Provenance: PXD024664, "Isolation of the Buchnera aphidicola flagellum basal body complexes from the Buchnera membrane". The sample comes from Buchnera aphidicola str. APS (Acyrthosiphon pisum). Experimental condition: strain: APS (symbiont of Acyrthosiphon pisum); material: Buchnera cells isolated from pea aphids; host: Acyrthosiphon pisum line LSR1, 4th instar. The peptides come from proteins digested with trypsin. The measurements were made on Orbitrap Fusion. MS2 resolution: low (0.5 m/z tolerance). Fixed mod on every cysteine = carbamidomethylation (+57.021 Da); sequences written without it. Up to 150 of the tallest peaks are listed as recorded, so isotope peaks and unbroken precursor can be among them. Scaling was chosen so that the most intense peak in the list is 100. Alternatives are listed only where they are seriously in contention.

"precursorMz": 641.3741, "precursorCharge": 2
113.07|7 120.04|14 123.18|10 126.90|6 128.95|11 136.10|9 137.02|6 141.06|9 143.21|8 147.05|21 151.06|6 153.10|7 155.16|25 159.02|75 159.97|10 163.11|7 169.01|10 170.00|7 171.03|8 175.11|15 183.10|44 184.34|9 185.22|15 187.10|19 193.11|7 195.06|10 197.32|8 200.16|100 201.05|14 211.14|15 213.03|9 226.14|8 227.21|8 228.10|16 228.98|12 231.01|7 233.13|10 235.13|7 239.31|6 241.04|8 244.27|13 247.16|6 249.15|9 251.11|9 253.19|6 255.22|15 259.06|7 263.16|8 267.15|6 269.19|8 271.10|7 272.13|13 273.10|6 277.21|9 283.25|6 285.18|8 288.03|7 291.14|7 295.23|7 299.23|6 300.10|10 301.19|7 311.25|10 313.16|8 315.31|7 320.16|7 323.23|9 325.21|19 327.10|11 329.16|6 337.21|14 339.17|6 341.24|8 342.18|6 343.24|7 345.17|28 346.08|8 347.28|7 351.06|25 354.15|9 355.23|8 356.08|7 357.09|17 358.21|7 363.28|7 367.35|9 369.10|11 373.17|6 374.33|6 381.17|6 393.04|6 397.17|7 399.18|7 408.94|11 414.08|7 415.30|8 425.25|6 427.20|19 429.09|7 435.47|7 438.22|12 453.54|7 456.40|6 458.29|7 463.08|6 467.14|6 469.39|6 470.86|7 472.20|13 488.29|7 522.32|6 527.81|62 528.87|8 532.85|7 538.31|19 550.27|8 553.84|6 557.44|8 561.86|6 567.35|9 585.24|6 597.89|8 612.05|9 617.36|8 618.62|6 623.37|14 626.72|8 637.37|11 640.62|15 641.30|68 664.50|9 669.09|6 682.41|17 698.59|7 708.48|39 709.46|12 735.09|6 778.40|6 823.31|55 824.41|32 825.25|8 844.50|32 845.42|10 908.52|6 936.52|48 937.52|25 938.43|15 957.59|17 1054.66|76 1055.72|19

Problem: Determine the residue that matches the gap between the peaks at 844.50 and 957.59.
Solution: The residue mass of leucine or isoleucine (L/I) is 113.08, which matches the gap of 113.09.

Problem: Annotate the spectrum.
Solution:
y1: 147.05
a2: 200.16
b2-NH3: 211.14
b2: 228.10
b3: 325.21
b4: 438.22
y4: 488.29
y9++: 527.81
y5: 617.36
y7: 844.50
y7 M+1: 845.42
y8: 957.59
y9: 1054.66
y9 M+1: 1055.72

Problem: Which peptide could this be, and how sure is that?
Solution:
#1 NIPLNLEDLIK [99%]

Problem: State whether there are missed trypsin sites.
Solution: No missed cleavages.